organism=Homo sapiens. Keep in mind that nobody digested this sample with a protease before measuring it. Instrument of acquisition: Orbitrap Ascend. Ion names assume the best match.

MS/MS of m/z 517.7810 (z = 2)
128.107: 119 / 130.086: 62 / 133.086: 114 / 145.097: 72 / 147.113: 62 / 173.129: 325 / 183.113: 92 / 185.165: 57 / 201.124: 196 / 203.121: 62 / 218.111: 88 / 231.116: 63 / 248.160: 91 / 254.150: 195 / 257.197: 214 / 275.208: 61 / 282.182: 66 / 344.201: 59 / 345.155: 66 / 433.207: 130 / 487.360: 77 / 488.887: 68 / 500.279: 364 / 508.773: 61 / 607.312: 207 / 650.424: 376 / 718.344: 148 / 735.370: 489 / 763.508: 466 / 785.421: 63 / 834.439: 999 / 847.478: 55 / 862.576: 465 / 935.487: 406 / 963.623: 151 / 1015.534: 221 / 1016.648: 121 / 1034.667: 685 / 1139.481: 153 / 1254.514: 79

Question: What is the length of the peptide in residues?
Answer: It contains 9 residues.

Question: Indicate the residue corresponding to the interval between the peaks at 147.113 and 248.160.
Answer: The gap equals 101.047 and corresponds to threonine (T), which has a residue mass of 101.048.

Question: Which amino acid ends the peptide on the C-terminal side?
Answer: Lysine, K.

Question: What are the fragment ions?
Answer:
y(1)	147.11
y(2)	248.16
y(5)	607.31
y(6)	735.37
y(7)	834.44
y(8)	935.49
b(2)	201.12
y(1)-NH3	130.09
y(6)-NH3	718.34
b(2)-H2O	183.11
b(3)-H2O	282.18
a(2)	173.13
precursor-H2O++	508.77
internal MV-CO	203.12
internal MV	231.12

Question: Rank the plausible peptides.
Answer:
1) VTVQEMVTK (99%)
Further peaks fit a co-eluting peptide: ATVLYIVKK, charge 2, m/z 517.83; its peaks: y(2) 275.21, y(4) 487.36, y(5) 650.42, y(6) 763.51, y(7) 862.58, y(8) 963.62